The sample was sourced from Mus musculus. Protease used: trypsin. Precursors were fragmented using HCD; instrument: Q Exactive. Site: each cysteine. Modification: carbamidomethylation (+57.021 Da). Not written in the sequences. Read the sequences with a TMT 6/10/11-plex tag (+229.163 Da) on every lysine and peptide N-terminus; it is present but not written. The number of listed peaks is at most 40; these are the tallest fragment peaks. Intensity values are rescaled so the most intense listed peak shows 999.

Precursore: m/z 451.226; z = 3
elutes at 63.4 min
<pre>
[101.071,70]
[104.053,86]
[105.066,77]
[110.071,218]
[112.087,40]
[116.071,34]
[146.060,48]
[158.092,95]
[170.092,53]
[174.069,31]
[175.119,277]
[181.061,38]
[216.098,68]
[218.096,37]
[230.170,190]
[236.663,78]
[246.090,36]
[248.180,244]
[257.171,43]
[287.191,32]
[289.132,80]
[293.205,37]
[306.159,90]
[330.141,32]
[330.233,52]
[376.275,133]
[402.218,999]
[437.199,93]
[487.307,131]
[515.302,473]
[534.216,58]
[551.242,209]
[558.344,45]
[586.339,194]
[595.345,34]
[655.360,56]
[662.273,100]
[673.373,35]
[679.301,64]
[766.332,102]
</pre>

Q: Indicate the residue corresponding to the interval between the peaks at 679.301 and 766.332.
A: With a residue mass of 87.032, serine (S) matches the gap of 87.031.

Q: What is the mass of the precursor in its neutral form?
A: Neutral mass: 1350.656 Da; formula: (m/z − 1.00728) × 3.

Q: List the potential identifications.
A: GDIASQNMMR (99%)

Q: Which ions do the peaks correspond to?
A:
175.119,y1
306.159,y2
437.199,y3
551.242,y4
679.301,y5
766.332,y6
287.191,b1
402.218,b2
515.302,b3
586.339,b4
673.373,b5
158.092,y1-NH3
289.132,y2-NH3
534.216,y4-NH3
662.273,y5-NH3
655.360,b5-H2O
487.307,a3
558.344,a4
216.098,internal-SQ
218.096,internal-NM-CO
246.090,internal-NM
330.141,internal-SQN
101.071,Q immonium
104.053,M immonium
112.087,R-NH3 immonium
230.170,intact tag

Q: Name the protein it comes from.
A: Collagen alpha-1(XII) chain (Col12a1, Q60847), residues 2898 to 2907.